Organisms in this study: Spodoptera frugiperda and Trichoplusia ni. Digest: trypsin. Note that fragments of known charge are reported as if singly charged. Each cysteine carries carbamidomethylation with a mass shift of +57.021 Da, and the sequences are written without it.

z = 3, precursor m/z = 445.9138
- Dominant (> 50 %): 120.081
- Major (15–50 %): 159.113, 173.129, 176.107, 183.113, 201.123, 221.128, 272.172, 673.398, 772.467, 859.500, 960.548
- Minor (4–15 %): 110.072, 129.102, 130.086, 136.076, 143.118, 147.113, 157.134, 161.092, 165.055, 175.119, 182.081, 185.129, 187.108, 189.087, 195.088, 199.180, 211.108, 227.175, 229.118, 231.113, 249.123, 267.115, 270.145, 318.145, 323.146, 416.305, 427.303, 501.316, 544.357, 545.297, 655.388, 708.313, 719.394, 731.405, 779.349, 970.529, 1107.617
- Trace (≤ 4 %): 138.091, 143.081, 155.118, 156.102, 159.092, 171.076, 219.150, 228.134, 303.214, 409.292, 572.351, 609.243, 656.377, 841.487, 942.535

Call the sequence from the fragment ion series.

Precursor (3+) at m/z 445.9138: neutral mass 1334.720 Da.

Reading from the C-terminal end, the y series starts at water plus a proton (19.018):
y1 147.113: +128.095 = K
y2 303.214: +156.101 = R
y4 544.357: +241.143 = perhaps L/I + Q (order unknown)
y5 673.398: +129.041 = E
y6 772.467: +99.069 = V
y7 859.500: +87.033 = S
y8 960.548: +101.048 = T
y9 1107.617: +147.069 = F
Going from the last y ion to the whole peptide (MH+): 228.11 = perhaps D + L/I, or E + V, or M + P (order unknown)

So far the sequence reads (228.11 Da)FTSVE(241.143 Da)RK, with masses in place of the unread parts.

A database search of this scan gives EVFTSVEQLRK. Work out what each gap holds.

The gap of 228.11 is EV, calculated 228.111.
The gap of 241.143 is QL, calculated 241.143.
The peptide's calculated mass is 1334.719 Da.

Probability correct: 99%
Assigned peaks: 120.081 (imm. F), 129.102 (y1-H2O), 130.086 (y1-NH3), 147.113 (y1), 159.113 (int SV-CO), 161.092 (int TS-CO), 171.076 (int TS-H2O), 187.108 (int SV), 189.087 (int TS), 201.123 (a2), 211.108 (b2-H2O), 221.128 (int FT-CO), 229.118 (b2), 231.113 (int FT-H2O), 249.123 (int FT), 303.214 (y2), 544.357 (y4), 655.388 (y5-H2O), 656.377 (y5-NH3), 673.398 (y5), 772.467 (y6), 841.487 (y7-H2O), 859.500 (y7), 942.535 (y8-H2O), 960.548 (y8), 1107.617 (y9)